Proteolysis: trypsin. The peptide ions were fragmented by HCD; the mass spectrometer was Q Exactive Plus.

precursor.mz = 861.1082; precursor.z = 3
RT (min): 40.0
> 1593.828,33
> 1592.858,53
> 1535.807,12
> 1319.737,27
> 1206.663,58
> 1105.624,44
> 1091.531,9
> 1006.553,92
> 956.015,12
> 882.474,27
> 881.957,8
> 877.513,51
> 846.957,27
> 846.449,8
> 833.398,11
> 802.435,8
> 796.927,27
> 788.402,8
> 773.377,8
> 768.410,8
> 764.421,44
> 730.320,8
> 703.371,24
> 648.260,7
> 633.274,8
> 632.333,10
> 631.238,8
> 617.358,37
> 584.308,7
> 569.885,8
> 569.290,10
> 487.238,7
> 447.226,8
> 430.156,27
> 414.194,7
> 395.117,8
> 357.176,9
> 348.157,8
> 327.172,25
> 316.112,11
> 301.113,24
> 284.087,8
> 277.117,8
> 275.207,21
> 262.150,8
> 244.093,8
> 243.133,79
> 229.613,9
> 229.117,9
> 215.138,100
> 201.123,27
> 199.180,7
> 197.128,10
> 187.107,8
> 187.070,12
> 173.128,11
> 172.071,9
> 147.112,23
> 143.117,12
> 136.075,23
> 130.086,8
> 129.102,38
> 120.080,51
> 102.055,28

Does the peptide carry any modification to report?
No reportable modification.

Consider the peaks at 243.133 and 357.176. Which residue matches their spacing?
Difference 114.043, in line with asparagine (N) (residue mass 114.043).

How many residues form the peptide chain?
It contains 23 residues.

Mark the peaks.
147.112 (y(1)), 275.207 (y(2)), 617.358 (y(5)), 764.421 (y(6)), 877.513 (y(7)), 1006.553 (y(8)), 1105.624 (y(9)), 1206.663 (y(10)), 1319.737 (y(11)), 1535.807 (y(13)), 768.410 (y(13)++), 1592.858 (y(14)), 796.927 (y(14)++), 846.449 (y(15)++), 243.133 (b(2)), 357.176 (b(3)), 414.194 (b(4)), 129.102 (y(1)-H2O), 130.086 (y(1)-NH3), 788.402 (y(14)-NH3++), 215.138 (a(2)), 172.071 (NG internal), 173.128 (TV-CO internal), 187.070 (GE internal), 201.123 (TV internal), 229.117 (VE internal), 244.093 (EN internal), 277.117 (EF internal), 301.113 (ENG internal), 316.112 (GEE internal), 430.156 (ENGE internal), 102.055 (imm. E), 120.080 (imm. F)

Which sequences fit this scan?
LENGEEFAVGSELTVELFNEVKK
Confidence: 99%

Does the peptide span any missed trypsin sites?
1 found, after K22.

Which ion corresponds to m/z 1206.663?
m/z 1206.663 is identified as y(10), representing the last 10 residues (TVELFNEVKK), charge 1+.

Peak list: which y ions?
y1, y2, y5, y6, y7, y8, y9, y10, y11, y13, y14 and y15.